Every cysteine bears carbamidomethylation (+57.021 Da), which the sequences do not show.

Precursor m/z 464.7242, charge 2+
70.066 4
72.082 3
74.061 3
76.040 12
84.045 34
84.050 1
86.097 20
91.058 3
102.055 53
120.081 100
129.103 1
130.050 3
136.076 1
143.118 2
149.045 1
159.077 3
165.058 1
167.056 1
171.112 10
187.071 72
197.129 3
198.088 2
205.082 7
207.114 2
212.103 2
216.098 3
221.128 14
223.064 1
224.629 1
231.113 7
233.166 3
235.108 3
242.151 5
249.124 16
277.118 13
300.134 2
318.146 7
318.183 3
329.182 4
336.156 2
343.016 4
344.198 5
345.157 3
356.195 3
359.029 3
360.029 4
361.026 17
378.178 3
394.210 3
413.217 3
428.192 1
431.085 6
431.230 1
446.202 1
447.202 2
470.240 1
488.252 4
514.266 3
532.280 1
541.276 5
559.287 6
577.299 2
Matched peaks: F immonium 120.081, y2-H2O 187.071, E immonium 102.055, E-H2O immonium 84.045, L/I immonium 86.097, int. FT 249.124, int. FT-CO 221.128, int. FE 277.118, y1 76.040, b2 171.112, int. FT-H2O 231.113, int. SFT-H2O 318.146, y2 205.082, b6-H2O 559.287, b3 242.151, b4 329.182, T immonium 74.061, int. GAS 216.098, int. AS 159.077, int. SF 235.108, int. SFT 336.156, b6 577.299, int. GAS-H2O 198.088, int. SF-CO 207.114, a2 143.118
Candidate sequences:
1. LGASFTFEG - 99%
Mods: none | Formula: C43H61N9O14 | Precursor error: +0.1 ppm | Protein: Mitochondrial outer membrane protein porin (BJF96_g2586, A0A2J8DCR5) | Location: 275-283

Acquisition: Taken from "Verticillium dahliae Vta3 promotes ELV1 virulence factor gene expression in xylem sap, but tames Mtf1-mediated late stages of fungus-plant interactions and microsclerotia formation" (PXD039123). Species sampled: Verticillium dahliae JR2. Conditions of this sample: strain: JR2; material: mycelium; medium: potato dextrose medium; time: 5 days growth; extract: GFP-Trap pull-down eluate. Cleavage enzyme: trypsin. Acquisition instrument: Q Exactive HF. Note that fragments of known charge are reported as if singly charged.